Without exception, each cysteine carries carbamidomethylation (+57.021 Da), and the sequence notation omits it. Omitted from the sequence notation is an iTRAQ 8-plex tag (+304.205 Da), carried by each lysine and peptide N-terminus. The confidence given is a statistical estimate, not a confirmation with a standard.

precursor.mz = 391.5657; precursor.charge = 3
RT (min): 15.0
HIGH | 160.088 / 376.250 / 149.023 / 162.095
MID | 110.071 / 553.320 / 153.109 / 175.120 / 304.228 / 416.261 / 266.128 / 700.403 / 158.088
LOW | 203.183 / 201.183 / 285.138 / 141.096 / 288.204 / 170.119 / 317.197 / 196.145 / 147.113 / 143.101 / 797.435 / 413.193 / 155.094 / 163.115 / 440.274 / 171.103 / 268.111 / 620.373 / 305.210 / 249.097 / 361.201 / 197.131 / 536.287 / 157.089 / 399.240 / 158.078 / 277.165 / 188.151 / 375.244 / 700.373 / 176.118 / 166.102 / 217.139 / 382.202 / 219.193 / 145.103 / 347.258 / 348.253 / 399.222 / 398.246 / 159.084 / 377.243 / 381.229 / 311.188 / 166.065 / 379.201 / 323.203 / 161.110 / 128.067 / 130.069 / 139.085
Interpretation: APFHQLR, 99%
Calculated mass: 1171.6769 Da; Precursor mass error: -1.4 ppm; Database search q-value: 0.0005
Marked peaks:
mz,ion
175.12,y1
288.20,y2
416.26,y3
553.32,y4
277.17,y4^2+
700.40,y5
797.44,y6
399.22,y6^2+
376.25,b1
620.37,b3
399.24,y3-17
536.29,y4-17
348.25,a1
413.19,int FHQ
110.07,immonium H

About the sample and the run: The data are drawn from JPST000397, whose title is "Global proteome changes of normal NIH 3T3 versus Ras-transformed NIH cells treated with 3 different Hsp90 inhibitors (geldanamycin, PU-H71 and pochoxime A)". Species of origin: Mus musculus. Experimental condition: material: cultured fibroblast cells; time: 24 h treatment; medium: DMEM with 10% fetal bovine serum; mixed in run: normal NIH-3T3 and Ras-transformed NIH-3T3 cells treated with vehicle (DMSO), geldanamycin, PU-H71 or pochoxime A. The enzyme used for digestion was trypsin. Tandem mass spectra were obtained on TripleTOF 5600.